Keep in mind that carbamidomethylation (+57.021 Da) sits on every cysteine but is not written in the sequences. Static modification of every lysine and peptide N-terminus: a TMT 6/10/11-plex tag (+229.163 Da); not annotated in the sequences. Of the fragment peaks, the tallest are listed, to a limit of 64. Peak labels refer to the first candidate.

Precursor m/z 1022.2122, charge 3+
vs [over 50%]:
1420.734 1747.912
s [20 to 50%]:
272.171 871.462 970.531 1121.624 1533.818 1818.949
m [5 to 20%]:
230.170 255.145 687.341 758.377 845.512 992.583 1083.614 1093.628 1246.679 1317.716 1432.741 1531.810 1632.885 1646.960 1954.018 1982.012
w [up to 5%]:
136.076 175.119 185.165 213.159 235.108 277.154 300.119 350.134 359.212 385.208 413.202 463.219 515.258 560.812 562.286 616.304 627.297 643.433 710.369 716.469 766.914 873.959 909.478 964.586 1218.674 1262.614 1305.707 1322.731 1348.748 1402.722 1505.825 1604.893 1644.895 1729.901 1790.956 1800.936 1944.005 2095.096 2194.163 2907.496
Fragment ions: y1 at 175.12 | y2 at 272.17 | y4 at 515.26 | y5 at 616.30 | y6 at 687.34 | y7 at 758.38 | y8 at 871.46 | y9 at 970.53 | y10 at 1083.61 | y11 at 1246.68 | y12 at 1317.72 | y13 at 1432.74 | y14 at 1531.81 | y15 at 1644.90 | y18 at 1944.01 | b1 at 359.21 | b2 at 716.47 | b3 at 845.51 | b4 at 992.58 | b5 at 1121.62 | b6 at 1218.67 | b7 at 1305.71 | b8 at 1420.73 | b9 at 1533.82 | b10 at 1632.89 | b11 at 1747.91 | b12 at 1818.95 | b13 at 1982.01 | b14 at 2095.10 | b15 at 2194.16 | y2-NH3 at 255.15 | b8-H2O at 1402.72 | b11-H2O at 1729.90 | b12-H2O at 1800.94 | a4 at 964.59 | a5 at 1093.63 | a9 at 1505.83 | a10 at 1604.89 | a12 at 1790.96 | a13 at 1954.02 | IV-CO internal at 185.17 | IV internal at 213.16 | AY internal at 235.11 | YL internal at 277.15 | PSD internal at 300.12 | DAY internal at 350.13 | PSDI internal at 413.20 | DAYL internal at 463.22 | PSDIVD internal at 627.30 | imm. Y at 136.08 | cleaved tag at 230.17
First choice: EKEFEPSDIVDAYLVIAATNEPR
Conf.: confident
Modified residues: only the fixed ones | Elemental formula: C132[13C]8H220N30[15N]2O44 | Theoretical neutral mass: 3063.6170 Da | Precursor mass error: -0.7 ppm | Matched intensity: 95% | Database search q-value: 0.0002 | Measured neutral mass: 3063.615 Da | Residues the ladder does not order: N20-E21

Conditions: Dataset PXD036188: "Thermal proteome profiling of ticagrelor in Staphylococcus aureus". The sample derives from Staphylococcus aureus. Proteins were digested with trypsin. Instrument of acquisition: Q Exactive.